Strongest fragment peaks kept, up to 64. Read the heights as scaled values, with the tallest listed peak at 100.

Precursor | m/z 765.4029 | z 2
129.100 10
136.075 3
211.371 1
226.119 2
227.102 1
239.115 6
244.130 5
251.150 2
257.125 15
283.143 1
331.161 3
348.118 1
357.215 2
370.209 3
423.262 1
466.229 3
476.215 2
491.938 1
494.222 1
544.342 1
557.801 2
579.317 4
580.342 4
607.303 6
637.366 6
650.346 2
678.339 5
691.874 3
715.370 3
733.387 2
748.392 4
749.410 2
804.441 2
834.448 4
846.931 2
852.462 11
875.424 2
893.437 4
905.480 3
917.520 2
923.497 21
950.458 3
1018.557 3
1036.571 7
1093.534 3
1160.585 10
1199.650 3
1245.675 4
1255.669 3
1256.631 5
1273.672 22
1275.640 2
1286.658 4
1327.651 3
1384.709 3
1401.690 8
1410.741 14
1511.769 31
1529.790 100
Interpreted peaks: 136.075: Imm-Y, 226.119: b2-H2O+, 227.102: b2-NH3+, 239.115: y2-H2O+, 244.130: b2+, 251.150: int. LH, 257.125: y2+, 331.161: b3+, 370.209: y3+, 466.229: a4+, 476.215: b4-H2O+, 494.222: b4+, 579.317: a5+, 580.342: y5+, 607.303: b5+, 637.366: y6+, 650.346: a6+, 678.339: b6+, 748.392: y7-NH3+, 834.448: y8-H2O+, 852.462: y8+, 875.424: b8-H2O+, 893.437: b8+, 905.480: y9-H2O+, 923.497: y9+, 950.458: b9+, 1018.557: y10-H2O+, 1036.571: y10+, 1160.585: b11+, 1199.650: y11+, 1245.675: a12+, 1255.669: b12-H2O+, 1256.631: b12-NH3+, 1273.672: b12+, 1286.658: y12+, 1401.690: y13+, 1410.741: b13+, 1529.790: parent+
Best match: KDSYIASQGPLLHT
Est. probability: 0.99
PTMs: none
Molecular formula: C68H108N18O22
Monoisotopic mass: 1528.7886 Da
Precursor mass error: +1.8 ppm
Explained intensity: 80%
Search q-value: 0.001
Observed mass: 1528.791 Da
Order taken from the database: S7-Q8, P10-L11

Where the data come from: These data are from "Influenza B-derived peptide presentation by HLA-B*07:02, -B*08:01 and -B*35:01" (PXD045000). Species of origin: Homo sapiens. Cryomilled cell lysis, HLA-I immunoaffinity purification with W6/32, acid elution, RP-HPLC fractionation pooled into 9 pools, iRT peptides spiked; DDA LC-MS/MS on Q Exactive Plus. Experimental condition: strain: C1R.B*07:02; material: B-lymphoblastoid cells; genotype: transfected with HLA-B*07:02; treatment: uninfected; extract: HLA class I peptides immunopurified with W6/32 antibody; fraction: pool 6. The peptides were measured without protease digestion.